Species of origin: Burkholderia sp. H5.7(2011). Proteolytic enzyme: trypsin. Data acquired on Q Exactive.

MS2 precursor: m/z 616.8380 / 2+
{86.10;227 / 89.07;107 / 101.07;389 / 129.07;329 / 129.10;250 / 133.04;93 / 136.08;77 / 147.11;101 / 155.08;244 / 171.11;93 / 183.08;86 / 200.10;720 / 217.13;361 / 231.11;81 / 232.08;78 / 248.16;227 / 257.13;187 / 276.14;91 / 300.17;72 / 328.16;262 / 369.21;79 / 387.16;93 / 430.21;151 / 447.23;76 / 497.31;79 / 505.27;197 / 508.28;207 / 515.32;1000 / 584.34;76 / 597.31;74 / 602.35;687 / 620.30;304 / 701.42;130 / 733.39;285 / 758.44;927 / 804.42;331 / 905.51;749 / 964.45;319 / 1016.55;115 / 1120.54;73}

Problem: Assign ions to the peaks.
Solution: 515.32 -> y5, 758.44 -> y8, 905.51 -> y9, 200.10 -> b3, 602.35 -> y6, 101.07 -> a2, 129.07 -> b2, 328.16 -> b4, 129.10 -> y1-18, 155.08 -> int PG, 248.16 -> y2, 86.10 -> L/I immonium, 508.28 -> y10-18^2, 257.13 -> int GAQ, 701.42 -> y7, 1016.55 -> y10-17, 147.11 -> y1, 171.11 -> int GL, 276.14 -> int QF, 497.31 -> y5-18, 369.21 -> int PGLT, 584.34 -> y6-18, 300.17 -> a4

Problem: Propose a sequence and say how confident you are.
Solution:
- AGAQFGVSPGLTK - confident, 99%

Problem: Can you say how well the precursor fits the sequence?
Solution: The calculated m/z is 616.8353, so the error is +4.3 ppm.

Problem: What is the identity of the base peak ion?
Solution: At m/z 515.32: y5, corresponding to the last 5 residues (PGLTK), charge 1+.